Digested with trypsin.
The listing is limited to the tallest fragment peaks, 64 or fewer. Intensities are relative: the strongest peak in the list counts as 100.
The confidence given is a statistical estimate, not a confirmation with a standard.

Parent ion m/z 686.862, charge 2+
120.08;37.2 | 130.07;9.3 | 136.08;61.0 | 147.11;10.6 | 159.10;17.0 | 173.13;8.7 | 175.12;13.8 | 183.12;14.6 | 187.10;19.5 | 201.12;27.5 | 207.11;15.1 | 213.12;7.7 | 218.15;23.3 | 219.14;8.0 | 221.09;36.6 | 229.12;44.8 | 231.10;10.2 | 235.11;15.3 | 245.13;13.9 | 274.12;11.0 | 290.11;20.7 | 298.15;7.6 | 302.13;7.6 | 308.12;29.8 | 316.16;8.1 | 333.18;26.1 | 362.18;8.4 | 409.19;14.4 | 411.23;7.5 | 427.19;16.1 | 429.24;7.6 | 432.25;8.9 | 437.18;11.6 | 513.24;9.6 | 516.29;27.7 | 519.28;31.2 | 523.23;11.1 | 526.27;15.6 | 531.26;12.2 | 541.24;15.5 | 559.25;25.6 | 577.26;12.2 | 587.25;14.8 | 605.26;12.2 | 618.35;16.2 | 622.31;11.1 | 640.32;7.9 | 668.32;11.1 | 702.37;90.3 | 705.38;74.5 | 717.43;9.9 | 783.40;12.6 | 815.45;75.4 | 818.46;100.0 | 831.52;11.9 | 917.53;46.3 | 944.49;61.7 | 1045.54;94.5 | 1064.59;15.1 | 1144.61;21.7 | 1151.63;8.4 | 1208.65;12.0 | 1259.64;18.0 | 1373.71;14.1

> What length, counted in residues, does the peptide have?
It has 11 residues.

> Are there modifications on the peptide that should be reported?
No modifications to list.

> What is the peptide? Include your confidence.
LDVTELWNNLR
Reliability: very strong

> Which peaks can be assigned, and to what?
175.12 [y1], 516.29 [y4], 702.37 [y5], 815.45 [y6], 944.49 [y7], 1045.54 [y8], 1144.61 [y9], 1259.64 [y10], 229.12 [b2], 411.23 [b4-H2O], 201.12 [a2]

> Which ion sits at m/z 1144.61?
The ion at m/z 1144.61 is y9, corresponding to the last 9 residues (VTELWNNLR), charge 1+.

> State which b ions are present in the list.
b2.

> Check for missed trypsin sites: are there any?
No, none.

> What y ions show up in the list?
y1, y4, y5, y6, y7, y8, y9 and y10.